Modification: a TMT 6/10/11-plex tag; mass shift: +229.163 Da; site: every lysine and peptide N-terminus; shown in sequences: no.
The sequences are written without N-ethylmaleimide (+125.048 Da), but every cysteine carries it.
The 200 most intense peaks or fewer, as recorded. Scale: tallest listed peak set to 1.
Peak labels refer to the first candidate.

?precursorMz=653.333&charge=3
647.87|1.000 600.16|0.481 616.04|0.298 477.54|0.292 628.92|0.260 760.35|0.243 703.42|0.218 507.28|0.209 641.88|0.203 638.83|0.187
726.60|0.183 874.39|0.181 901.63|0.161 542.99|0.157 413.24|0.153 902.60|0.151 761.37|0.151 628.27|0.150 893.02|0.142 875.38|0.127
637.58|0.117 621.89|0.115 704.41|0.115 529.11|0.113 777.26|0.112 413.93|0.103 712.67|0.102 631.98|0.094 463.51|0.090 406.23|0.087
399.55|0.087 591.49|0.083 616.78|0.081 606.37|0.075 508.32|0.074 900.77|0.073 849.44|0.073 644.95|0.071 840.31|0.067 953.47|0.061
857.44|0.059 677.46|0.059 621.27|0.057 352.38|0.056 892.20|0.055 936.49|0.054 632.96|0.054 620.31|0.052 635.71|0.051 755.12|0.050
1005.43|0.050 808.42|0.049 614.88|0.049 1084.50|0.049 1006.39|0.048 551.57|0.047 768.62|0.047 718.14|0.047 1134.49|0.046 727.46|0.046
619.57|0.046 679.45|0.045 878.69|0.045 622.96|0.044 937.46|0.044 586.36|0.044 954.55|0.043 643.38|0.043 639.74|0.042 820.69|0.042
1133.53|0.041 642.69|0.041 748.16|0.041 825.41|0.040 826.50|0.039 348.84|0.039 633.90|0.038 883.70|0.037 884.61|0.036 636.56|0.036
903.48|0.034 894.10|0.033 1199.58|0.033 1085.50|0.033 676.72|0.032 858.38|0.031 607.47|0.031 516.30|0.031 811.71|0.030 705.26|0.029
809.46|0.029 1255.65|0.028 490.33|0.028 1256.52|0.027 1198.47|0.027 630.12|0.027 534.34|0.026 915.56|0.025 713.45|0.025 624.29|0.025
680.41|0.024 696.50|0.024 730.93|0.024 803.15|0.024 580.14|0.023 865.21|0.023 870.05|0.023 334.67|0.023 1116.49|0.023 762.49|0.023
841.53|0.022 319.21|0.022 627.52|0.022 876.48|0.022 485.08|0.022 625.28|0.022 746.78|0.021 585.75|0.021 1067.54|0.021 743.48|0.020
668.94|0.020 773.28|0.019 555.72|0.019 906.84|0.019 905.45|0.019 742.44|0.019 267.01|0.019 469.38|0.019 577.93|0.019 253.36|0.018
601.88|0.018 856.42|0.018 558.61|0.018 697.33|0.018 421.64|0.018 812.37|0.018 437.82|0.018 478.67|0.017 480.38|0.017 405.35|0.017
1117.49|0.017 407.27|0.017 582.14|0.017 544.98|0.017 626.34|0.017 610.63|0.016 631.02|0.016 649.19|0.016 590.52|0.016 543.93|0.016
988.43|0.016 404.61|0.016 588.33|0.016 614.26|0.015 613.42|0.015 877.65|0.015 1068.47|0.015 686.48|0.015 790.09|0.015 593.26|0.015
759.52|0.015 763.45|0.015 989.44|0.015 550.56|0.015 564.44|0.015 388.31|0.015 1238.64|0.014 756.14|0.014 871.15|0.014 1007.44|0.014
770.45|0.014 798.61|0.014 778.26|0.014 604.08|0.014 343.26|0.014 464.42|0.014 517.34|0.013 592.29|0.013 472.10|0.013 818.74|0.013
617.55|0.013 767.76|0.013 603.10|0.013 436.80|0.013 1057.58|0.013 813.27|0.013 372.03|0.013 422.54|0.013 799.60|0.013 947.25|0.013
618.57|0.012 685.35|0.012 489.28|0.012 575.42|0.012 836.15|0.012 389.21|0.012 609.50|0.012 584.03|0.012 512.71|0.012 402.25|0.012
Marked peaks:
319.21  y3
406.23  y4
507.28  y5
606.37  y6
703.42  y7
760.35  y8
874.39  y9
1005.43  y10
1133.53  y11
631.98  y12^2+
696.50  b3
825.41  b4
413.24  b4^2+
953.47  b5
477.54  b5^2+
1084.50  b6
542.99  b6^2+
600.16  b7^2+
1255.65  b8
628.27  b8^2+
726.60  b10^2+
777.26  b11^2+
407.27  y4 isotope
508.32  y5 isotope
607.47  y6 isotope
704.41  y7 isotope
761.37  y8 isotope
875.38  y9 isotope
954.55  b5 isotope
1085.50  b6 isotope
1256.52  b8 isotope
Best match: RFYEQMNGPVTSGSR, 99%
Modified residues: only the fixed ones | Elemental formula: C81[13C]4H133N24[15N]O26S | Calculated monoisotopic mass: 1956.9679 Da | Intensity explained: 33% | Cleavages seen: 10 of 14 | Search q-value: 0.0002 | Stretches of unproven order: R1-Y3, G13-R15

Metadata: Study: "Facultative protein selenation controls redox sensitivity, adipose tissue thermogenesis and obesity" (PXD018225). This one is from Mus musculus. Peptides were generated by digestion with trypsin. Tandem mass spectra were obtained on LTQ Orbitrap Velos by means of CID fragmentation. Fragment tolerance: 0.5 m/z.